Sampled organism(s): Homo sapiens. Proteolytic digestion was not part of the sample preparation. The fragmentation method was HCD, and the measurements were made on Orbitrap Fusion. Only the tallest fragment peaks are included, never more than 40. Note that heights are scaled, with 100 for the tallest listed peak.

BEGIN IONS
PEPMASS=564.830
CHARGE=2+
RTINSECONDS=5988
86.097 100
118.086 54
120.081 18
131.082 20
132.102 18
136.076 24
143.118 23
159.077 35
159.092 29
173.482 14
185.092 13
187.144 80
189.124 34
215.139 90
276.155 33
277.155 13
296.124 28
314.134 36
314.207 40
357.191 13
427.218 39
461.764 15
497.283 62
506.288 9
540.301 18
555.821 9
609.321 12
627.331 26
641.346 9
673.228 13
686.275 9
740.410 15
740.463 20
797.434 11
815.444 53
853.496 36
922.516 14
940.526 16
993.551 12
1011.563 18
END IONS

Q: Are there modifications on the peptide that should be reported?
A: Nope.

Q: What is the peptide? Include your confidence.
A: TLVPSELISAV
ID confidence: almost certain

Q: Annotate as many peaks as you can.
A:
mz,ion
86.097,imm L/I
118.086,y(1)
131.082,SA-CO internal
159.077,SA internal
185.092,PS internal
187.144,a(2)
189.124,y(2)
215.139,b(2)
276.155,y(3)
296.124,PSE-H2O internal
314.134,PSE internal
314.207,b(3)
427.218,PSEL internal
540.301,PSELI internal
555.821,precursor-H2O 2+
609.321,b(6)-H2O
627.331,b(6)
740.410,b(7)
797.434,y(8)-H2O
815.444,y(8)
853.496,b(8)
922.516,b(9)-H2O
940.526,b(9)
993.551,b(10)-H2O
1011.563,b(10)

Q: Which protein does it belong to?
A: Nuclear receptor coactivator 6 (NCOA6, Q14686), residues 1920 to 1930.

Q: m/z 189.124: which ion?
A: m/z 189.124 corresponds to y(2), i.e. the last 2 residues (AV), charge 1+.

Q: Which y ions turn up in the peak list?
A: y1, y2, y3 and y8.

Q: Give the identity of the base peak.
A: The peak at m/z 86.097 is the ion imm L/I, which here means the immonium ion of leucine or isoleucine.